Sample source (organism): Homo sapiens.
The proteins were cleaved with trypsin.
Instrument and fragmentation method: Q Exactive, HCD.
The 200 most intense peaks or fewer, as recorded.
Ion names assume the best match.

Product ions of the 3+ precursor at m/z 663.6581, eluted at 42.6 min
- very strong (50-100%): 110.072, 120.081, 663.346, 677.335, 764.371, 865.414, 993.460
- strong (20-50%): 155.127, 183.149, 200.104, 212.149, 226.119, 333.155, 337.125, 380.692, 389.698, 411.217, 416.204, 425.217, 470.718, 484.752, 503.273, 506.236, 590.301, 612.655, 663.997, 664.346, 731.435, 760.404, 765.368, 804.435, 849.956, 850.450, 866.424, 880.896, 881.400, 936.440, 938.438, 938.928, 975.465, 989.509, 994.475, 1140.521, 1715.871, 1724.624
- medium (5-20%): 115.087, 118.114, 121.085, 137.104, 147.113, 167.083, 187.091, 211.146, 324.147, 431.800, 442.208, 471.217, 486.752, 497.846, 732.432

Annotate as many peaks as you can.
155.127 y1+, 212.149 y2+, 503.273 y5+, 590.301 y6+, 677.335 y7+, 764.371 y8+, 865.414 y9+, 936.440 y10+, 993.460 y11+, 1140.521 y12+, 938.438 y19++, 211.146 b2+, 389.698 b7++, 425.217 b8++, 975.465 y11-H2O+, 380.692 b7-H2O++, 416.204 b8-H2O++, 880.896 b18-NH3++, 183.149 a2+, 226.119 PQ internal, 110.072 imm H, 120.081 imm F, 121.085 imm F isotope, 765.368 y8+ isotope, 866.424 y9+ isotope, 881.400 b18-NH3++ isotope

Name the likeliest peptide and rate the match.
LPQQSHSAFGATSSSSGFGK[Label:13C(6)15N(2)]
Reliability: secure, 99%
Could also be: none found

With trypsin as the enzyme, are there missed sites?
Zero.